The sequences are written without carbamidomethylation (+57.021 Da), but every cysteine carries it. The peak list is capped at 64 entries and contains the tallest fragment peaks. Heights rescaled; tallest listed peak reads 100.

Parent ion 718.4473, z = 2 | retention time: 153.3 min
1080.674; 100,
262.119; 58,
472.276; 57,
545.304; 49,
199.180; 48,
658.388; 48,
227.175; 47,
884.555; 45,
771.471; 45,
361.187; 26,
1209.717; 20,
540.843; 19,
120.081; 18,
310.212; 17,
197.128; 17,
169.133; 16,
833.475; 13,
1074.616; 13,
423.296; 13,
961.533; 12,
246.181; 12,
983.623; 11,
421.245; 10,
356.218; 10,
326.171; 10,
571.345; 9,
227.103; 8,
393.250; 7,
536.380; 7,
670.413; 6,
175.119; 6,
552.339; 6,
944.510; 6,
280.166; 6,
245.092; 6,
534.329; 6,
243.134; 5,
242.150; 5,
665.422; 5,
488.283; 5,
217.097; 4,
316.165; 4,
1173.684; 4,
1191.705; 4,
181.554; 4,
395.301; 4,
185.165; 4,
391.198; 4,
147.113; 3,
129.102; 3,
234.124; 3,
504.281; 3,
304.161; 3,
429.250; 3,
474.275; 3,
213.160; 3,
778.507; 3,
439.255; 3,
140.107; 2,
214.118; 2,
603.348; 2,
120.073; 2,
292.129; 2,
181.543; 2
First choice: LLEPVLLLGK(+56.03)ER
ID confidence: fairly confident
Mods: propionylation on K10; Formula: C67H118N16O18; Calculated mass: 1434.8810 Da; Precursor mass error: -0.7 ppm; Intensity explained: 65%; Cleavages seen: 10 of 11; Taxon: Homo sapiens; Precursor neutral mass: 1434.880 Da; Order taken from the database: none
Interpreted peaks: 175.119 -> y1 | 304.161 -> y2 | 488.283 -> y3 | 545.304 -> y4 | 658.388 -> y5 | 771.471 -> y6 | 884.555 -> y7 | 983.623 -> y8 | 1080.674 -> y9 | 540.843 -> y9 2+ | 1209.717 -> y10 | 227.175 -> b2 | 356.218 -> b3 | 552.339 -> b5 | 665.422 -> b6 | 778.507 -> b7 | 1191.705 -> y10-H2O | 534.329 -> b5-H2O | 199.180 -> a2 | 169.133 -> internal-PV-CO | 185.165 -> internal-VL-CO | 197.128 -> internal-PV | 213.160 -> internal-VL | 227.103 -> internal-EP | 242.150 -> internal-GK(+56.03) | 243.134 -> internal-LE | 310.212 -> internal-PVL | 326.171 -> internal-EPV | 423.296 -> internal-PVLL | 439.255 -> internal-LEPV | 536.380 -> internal-PVLLL

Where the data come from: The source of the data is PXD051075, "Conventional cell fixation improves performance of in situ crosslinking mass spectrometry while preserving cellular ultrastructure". Species listed for the study: Escherichia coli and Homo sapiens. Conditions of this sample: strain: A549; material: cells; treatment: no fixation; dose: 1 mM labeling reagent; time: 30 min labeling; medium: Ham's F-12K with 10% FBS. The digest was prepared with trypsin. Instrument used: Orbitrap Eclipse. Fragmentation used: HCD.